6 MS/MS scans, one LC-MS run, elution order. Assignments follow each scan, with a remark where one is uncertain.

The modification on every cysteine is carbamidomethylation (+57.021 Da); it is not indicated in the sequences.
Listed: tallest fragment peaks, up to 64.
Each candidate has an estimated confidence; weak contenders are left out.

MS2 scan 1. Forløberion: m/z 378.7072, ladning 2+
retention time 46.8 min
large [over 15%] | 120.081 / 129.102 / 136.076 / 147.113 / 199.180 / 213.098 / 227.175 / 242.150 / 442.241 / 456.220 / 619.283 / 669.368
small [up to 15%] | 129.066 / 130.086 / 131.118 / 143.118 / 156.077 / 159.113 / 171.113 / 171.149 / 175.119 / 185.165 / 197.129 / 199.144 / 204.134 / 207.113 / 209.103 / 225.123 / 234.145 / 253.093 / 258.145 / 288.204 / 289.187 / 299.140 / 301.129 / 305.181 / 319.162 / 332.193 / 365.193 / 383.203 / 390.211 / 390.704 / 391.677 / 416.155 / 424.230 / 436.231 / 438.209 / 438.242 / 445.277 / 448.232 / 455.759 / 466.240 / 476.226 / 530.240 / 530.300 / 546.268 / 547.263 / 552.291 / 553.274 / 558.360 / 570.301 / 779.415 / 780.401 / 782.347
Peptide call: LIM[+15.9949]GIGH
Confidence: 55%
Runners-up: another sequence or form (45%)
Observed mass: 755.400 Da
Fragment matches:
- 156.08: y1
- 199.18: a2
- 213.10: y2
- 227.18: b2
- 365.19: y4-H2O
- 383.20: y4
- 466.24: y5-CH4SO
- 530.24: y5

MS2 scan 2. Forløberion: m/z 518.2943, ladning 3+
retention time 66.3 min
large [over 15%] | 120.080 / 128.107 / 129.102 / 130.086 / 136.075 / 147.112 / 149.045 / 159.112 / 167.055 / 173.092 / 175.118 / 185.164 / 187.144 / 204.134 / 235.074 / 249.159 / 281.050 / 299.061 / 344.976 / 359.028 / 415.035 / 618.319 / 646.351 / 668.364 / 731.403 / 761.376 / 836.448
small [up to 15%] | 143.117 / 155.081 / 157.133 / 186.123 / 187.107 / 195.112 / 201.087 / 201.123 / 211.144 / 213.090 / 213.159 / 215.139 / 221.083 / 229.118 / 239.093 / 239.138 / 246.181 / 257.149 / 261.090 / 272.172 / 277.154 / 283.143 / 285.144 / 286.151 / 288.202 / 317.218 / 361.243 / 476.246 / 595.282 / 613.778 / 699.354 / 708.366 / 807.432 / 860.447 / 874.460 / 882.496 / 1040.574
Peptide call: IVSVNGTTIEGHVVK
Confidence: 85%
Runners-up: another sequence or form (15%)
Modifications: none; Formula: C68H117N19O22; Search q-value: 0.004; Observed mass: 1551.861 Da
Fragment matches:
- 129.10: y1-H2O
- 130.09: y1-NH3
- 147.11: y1
- 185.16: a2
- 213.16: b2
- 246.18: y2
- 668.36: y6
- 882.50: y8
- 1040.57: y10

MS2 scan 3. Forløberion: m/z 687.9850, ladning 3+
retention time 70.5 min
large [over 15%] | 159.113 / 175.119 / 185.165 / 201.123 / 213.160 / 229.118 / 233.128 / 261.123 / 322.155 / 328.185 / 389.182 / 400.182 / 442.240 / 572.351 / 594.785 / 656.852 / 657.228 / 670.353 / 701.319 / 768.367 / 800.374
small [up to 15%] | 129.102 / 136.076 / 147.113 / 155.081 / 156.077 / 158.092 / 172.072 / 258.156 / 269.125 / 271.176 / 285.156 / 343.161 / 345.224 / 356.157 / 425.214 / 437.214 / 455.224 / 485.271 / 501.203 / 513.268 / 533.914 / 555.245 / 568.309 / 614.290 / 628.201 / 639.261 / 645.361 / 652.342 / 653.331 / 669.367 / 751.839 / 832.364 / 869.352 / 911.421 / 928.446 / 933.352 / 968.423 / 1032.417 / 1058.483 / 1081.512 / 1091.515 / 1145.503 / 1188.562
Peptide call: unassigned
Observed mass: 2060.933 Da

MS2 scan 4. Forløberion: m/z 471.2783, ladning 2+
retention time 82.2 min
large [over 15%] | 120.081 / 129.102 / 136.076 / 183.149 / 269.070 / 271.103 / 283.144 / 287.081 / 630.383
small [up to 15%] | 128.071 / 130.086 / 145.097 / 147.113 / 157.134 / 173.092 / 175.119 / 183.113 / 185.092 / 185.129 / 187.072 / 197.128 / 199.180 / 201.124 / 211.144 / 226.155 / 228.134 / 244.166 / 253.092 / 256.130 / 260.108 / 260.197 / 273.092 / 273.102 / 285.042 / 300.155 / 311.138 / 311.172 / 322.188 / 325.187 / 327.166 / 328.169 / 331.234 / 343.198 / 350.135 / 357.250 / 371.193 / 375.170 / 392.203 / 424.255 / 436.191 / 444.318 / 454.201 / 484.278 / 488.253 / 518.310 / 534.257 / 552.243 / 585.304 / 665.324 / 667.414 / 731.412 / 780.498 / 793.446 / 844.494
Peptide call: PLNIM[+15.9949]IPK
Confidence: 90%
Modifications: oxidation on M5; Formula: C43H76N10O11S; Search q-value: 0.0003; Observed mass: 940.542 Da
Fragment matches:
- 129.10: y1-H2O
- 130.09: y1-NH3
- 147.11: y1
- 183.15: a2
- 211.14: b2
- 226.16: y2-H2O
- 244.17: y2
- 325.19: b3
- 357.25: y3
- 585.30: b5
- 667.41: y6-CH4SO
- 731.41: y6
- 780.50: y7-CH4SO
- 844.49: y7

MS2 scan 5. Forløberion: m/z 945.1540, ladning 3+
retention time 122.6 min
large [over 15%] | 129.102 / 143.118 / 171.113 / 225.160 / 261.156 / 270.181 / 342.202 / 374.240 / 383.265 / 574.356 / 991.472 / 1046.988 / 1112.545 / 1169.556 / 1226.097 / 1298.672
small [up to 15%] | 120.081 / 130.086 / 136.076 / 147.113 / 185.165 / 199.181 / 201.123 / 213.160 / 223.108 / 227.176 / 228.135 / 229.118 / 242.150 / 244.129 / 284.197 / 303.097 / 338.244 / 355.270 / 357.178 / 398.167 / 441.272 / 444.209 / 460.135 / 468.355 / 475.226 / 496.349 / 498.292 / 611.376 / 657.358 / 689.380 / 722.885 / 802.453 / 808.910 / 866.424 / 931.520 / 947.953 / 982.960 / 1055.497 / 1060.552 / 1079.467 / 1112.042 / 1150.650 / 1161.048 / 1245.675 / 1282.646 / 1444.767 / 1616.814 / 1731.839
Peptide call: GLVLLDLQSYDGDAQGKEEIDSILNK
Confidence: 99%
Modifications: none; Formula: C123H201N31O45; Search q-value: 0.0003; Source protein: Spermine synthase (SMS, P52788); Protein positions: 67-92; Observed mass: 2832.440 Da
Fragment matches:
- 129.10: y1-H2O
- 130.09: y1-NH3
- 136.08: Imm-Y
- 143.12: a2
- 147.11: y1
- 171.11: b2
- 185.17: int(LV-CO)
- 199.18: int(LL-CO)
- 201.12: int(SI)
- 213.16: int(LV)
- 227.18: int(LL)
- 228.14: int(LN)
- 229.12: int(LD)
- 242.15: int(LQ)
- 244.13: y2-NH3
- 261.16: y2
- 270.18: b3
- 342.20: int(LLD)
- 355.27: a4
- 357.18: int(DLQ)
- 374.24: y3
- 383.27: b4
- 441.27: int(VLLD)
- 444.21: int(DLQS)
- 468.36: a5
- 496.35: b5
- 574.36: y5
- 611.38: b6
- 689.38: y6
- 722.89: y13^2+
- 808.91: y15^2+
- 866.42: y16^2+
- 947.95: y17^2+
- 982.96: y18-NH3^2+
- 991.47: y18^2+
- 1046.99: y19-NH3^2+
- 1055.50: y19^2+
- 1060.55: y9
- 1112.04: y20^2+
- 1112.55: y20^2+ 13C
- 1161.05: y21-NH3^2+
- 1169.56: y21^2+
- 1226.10: y22^2+
- 1245.68: y11
- 1282.65: y23^2+
- 1444.77: y13
- 1616.81: y15
- 1731.84: y16

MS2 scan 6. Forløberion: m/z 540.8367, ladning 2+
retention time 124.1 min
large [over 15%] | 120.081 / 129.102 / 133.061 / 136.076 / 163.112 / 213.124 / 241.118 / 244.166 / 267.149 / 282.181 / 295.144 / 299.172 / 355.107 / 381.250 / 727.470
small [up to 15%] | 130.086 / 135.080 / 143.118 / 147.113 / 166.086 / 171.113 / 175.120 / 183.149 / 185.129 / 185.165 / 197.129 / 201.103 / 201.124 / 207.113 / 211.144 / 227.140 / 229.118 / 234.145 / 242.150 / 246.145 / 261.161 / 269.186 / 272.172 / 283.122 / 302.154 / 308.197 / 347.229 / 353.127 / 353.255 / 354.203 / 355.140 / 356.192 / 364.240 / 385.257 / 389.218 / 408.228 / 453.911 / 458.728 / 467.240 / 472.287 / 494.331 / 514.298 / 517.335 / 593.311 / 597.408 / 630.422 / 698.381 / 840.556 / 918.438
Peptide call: [+26.0157]-VDLPLAVLSK
Confidence: 80%
Runners-up: another sequence or form (20%)
Observed mass: 1079.659 Da
Fragment matches:
- 129.10: y1-H2O
- 130.09: y1-NH3
- 147.11: y1
- 213.12: a2
- 234.15: y2
- 241.12: b2
- 282.18: int(PLA)
- 347.23: y3
- 354.20: b3
- 364.24: y7^2+
- 381.25: int(PLAV)
- 494.33: int(PLAVL)
- 517.34: y5
- 630.42: y6
- 727.47: y7
- 840.56: y8

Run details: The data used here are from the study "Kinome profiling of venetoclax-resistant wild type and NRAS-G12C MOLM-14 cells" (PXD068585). The sample material stems from Homo sapiens. Cell lysates (1 mg protein) enriched on multiplexed kinase inhibitor beads, eluted, reduced/alkylated, trypsin digested, C18 desalted; 120-min C18 nanoLC gradient, Orbitrap DDA (HCD, 20 dependent scans). Recorded for this sample: strain: MOLM-14; material: cells; genotype: NRAS G12C; extract: multiplexed kinase inhibitor bead enrichment. Proteins were cut into peptides with trypsin. MS instrument: Q Exactive HF | fragmentation: HCD.